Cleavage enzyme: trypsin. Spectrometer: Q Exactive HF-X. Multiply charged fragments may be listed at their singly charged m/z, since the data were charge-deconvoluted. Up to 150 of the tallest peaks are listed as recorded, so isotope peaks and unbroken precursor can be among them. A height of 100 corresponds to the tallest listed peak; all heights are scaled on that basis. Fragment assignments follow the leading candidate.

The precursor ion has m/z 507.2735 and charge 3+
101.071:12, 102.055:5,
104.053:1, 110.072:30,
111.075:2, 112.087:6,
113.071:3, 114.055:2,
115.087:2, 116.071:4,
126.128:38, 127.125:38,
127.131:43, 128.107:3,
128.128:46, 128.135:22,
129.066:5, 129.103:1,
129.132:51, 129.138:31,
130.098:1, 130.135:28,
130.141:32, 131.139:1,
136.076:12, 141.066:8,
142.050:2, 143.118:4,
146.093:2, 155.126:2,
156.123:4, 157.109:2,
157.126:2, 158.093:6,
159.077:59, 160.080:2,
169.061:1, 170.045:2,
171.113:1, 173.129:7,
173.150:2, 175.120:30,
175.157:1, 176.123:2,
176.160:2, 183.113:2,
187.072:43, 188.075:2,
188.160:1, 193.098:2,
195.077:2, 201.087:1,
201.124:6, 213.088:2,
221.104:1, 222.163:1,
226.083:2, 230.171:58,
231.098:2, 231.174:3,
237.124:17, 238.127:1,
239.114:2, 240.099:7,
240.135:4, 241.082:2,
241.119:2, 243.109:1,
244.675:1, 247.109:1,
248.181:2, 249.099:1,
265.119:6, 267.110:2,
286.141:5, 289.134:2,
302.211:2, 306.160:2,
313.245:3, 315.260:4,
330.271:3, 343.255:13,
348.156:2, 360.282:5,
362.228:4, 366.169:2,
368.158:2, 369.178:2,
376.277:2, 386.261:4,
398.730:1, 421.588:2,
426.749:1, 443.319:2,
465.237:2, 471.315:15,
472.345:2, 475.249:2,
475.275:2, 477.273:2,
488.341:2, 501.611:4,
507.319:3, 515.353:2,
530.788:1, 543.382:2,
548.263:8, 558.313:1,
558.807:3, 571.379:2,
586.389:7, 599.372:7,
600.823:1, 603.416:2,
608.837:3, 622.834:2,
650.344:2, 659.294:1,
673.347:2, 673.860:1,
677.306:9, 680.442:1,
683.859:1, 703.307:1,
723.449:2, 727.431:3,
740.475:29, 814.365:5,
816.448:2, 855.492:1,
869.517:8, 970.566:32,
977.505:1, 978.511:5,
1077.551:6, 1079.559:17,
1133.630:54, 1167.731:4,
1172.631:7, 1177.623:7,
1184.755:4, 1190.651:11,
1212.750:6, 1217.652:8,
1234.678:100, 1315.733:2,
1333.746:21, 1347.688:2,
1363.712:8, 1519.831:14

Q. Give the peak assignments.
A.
102.06,Imm-E
110.07,Imm-H
111.08,Imm-H iso1
112.09,Imm-R-NH3
126.13,reporter
127.13,reporter
127.13,reporter
128.13,reporter
128.14,reporter
129.13,reporter
129.14,reporter
130.14,reporter
130.14,reporter
131.14,reporter
136.08,Imm-Y
143.12,int AV-CO
157.11,y1-H2O+
158.09,y1-NH3+
159.08,a2+
160.08,a2+ iso1
169.06,b2-H2O+
171.11,int AV
173.13,int VT-CO
175.12,y1+
176.12,y1+ iso1
183.11,int VT-H2O
187.07,b2+
188.08,b2+ iso1
201.12,int VT
213.09,int TE-H2O
230.17,intact tag
231.10,int TE
231.17,intact tag iso1
237.12,int TY-CO
238.13,int TY-CO iso1
239.11,int EH-CO
247.11,int TY-H2O
249.10,int EH-H2O
265.12,int TY
267.11,int EH
286.14,b3+
302.21,y3++
348.16,int TYT-H2O
362.23,y4-NH3++
366.17,int TYT
368.16,int TEH
369.18,b4-H2O+
426.75,y5-NH3++
465.24,int VTYT
477.27,y6-NH3++
515.35,y2-NH3+
558.31,y7-H2O++
558.81,y7-NH3++
586.39,y3-NH3+
603.42,y3+
608.84,y8-H2O++
673.35,b10++
723.45,y4-NH3+
740.48,y4+
869.52,y5+
970.57,y6+
1133.63,y7+
1217.65,y8-NH3+
1234.68,y8+
1315.73,y9-H2O+
1333.75,y9+

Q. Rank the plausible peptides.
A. DAVTYTEHAK[TMT6plex]R, probability 99%

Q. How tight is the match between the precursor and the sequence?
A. The calculated value is m/z 507.2737, and the resulting error is -0.4 ppm.

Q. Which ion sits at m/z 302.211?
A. m/z 302.211 is due to y3++, that is, the last 3 residues (AKR), charge 2+.